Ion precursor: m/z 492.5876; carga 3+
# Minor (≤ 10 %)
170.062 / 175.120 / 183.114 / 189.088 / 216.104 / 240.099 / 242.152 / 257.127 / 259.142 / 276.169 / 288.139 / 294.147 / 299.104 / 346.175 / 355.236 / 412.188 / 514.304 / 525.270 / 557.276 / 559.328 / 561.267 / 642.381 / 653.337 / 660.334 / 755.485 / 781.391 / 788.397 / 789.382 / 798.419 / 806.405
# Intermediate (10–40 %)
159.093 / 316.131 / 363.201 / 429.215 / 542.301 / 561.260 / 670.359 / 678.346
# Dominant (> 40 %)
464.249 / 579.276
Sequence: WELLQQVDTSTR
Confidence: very high
PTMs: none | Elemental formula: C64H102N18O22 | Intensity explained: 89% | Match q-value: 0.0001 | Protein: Keratin, type II cytoskeletal 1 (KRT1, P04264) | Residues: 212-223 | Species: Homo sapiens | Stretches of unproven order: W1-E2
Identified fragments: immonium W at 159.093, y1+ at 175.120, int. TS at 189.088, int. LQ at 242.152, int. QQ at 257.127, y2-NH3+ at 259.142, y2+ at 276.169, a2+ at 288.139, b2+ at 316.131, y3-NH3+ at 346.175, int. LLQ at 355.236, y3+ at 363.201, b3+ at 429.215, y4+ at 464.249, a4+ at 514.304, b4+ at 542.301, y5-H2O+ at 561.260, y5+ at 579.276, b5-NH3+ at 653.337, y6-H2O+ at 660.334, b5+ at 670.359, y6+ at 678.346, b6-NH3+ at 781.391, y7-H2O+ at 788.397, y7-NH3+ at 789.382, b6+ at 798.419, y7+ at 806.405

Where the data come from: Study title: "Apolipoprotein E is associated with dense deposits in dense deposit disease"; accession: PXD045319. Derived from Homo sapiens. Recorded for this sample: material: laser-microdissected glomeruli (FFPE kidney biopsy); clinical group: dense deposit disease. Peptides were generated by digestion with trypsin.